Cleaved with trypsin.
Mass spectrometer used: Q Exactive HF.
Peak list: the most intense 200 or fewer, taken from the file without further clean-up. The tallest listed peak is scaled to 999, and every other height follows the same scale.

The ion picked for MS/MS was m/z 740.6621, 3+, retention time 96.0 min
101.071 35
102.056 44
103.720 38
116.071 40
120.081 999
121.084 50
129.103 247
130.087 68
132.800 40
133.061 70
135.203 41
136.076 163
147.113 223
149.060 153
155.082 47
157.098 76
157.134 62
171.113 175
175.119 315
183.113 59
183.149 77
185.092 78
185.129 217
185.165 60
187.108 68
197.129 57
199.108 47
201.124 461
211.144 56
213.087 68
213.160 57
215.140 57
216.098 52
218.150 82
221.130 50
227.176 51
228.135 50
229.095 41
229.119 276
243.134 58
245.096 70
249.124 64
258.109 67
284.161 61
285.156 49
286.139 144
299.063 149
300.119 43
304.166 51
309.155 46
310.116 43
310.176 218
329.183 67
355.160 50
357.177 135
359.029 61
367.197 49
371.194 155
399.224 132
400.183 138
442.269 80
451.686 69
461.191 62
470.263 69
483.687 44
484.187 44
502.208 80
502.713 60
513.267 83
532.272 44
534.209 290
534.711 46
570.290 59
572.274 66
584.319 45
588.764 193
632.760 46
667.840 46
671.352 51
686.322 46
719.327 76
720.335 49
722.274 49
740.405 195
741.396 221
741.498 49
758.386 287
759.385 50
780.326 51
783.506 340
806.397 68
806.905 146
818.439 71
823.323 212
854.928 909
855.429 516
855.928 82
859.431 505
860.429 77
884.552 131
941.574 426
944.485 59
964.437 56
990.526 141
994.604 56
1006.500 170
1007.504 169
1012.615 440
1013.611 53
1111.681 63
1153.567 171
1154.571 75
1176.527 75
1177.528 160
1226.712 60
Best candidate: TPEGEHGDPM[+15.9949]FFTSSYVFR, confident
Monoisotopic mass: 2218.9630 Da
Bonds covered: 9 of 18
Ion assignments:
  102.056 Imm-E
  120.081 Imm-F
  121.084 Imm-F M+1
  136.076 Imm-Y
  171.113 a2
  175.119 y1
  199.108 b2
  310.116 int(HGD)
  451.686 b9-H2O 2+
  534.209 b10 2+
  534.711 b10 2+ M+1
  584.319 y4
  671.352 y5
  719.327 prec-CH4SO 3+
  758.386 y6
  759.385 y6 M+1
  823.323 b8
  859.431 y7
  860.429 y7 M+1
  1006.500 y8
  1007.504 y8 M+1
  1153.567 y9
  1154.571 y9 M+1
Further peaks fit a co-eluting peptide: LAADVAGTPTIILAR (2+), giving b2 185.129, b4 371.194, b5 470.263, y7 783.506, y8 884.552, y9 941.574, y10 1012.615, y11 1111.681, y12 1226.712